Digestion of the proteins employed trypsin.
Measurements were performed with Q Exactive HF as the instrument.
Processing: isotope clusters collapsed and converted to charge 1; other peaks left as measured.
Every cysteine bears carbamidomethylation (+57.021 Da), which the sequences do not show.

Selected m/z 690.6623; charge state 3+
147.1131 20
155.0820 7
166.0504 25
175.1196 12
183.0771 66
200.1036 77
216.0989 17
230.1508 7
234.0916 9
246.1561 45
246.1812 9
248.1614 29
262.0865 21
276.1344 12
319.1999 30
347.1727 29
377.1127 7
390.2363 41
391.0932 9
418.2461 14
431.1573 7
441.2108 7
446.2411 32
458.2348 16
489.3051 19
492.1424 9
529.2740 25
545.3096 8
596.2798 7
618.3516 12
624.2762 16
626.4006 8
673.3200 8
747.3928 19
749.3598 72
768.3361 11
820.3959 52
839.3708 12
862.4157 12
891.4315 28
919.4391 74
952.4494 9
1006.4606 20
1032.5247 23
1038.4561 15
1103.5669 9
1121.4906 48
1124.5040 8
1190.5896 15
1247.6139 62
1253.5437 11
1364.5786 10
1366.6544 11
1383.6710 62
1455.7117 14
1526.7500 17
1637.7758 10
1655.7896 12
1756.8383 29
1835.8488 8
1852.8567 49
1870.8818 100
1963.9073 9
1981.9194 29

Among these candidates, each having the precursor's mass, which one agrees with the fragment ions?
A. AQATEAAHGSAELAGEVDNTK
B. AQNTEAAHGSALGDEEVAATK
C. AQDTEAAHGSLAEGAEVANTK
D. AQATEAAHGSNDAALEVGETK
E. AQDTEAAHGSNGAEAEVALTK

B, AQNTEAAHGSALGDEEVAATK. Matched b and y ion counts: 5 for A, 20 for B, 5 for C, 6 for D and 5 for E.

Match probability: 0.99
Interpreted peaks: 147.1131 y1; 183.0771 b2-NH3; 200.1036 b2; 216.0989 internal-NT; 230.1508 y2-H2O; 248.1614 y2; 319.1999 y3; 390.2363 y4; 489.3051 y5; 596.2798 b13-NH3^2; 618.3516 y6; 747.3928 y7; 862.4157 y8; 919.4391 y9; 1032.5247 y10; 1038.4561 b11; 1103.5669 y11; 1190.5896 y12; 1247.6139 y13; 1366.6544 y14-H2O; 1455.7117 y15; 1526.7500 y16; 1637.7758 y17-H2O; 1655.7896 y17; 1756.8383 y18; 1852.8567 y19-H2O; 1870.8818 y19; 1981.9194 y20-NH3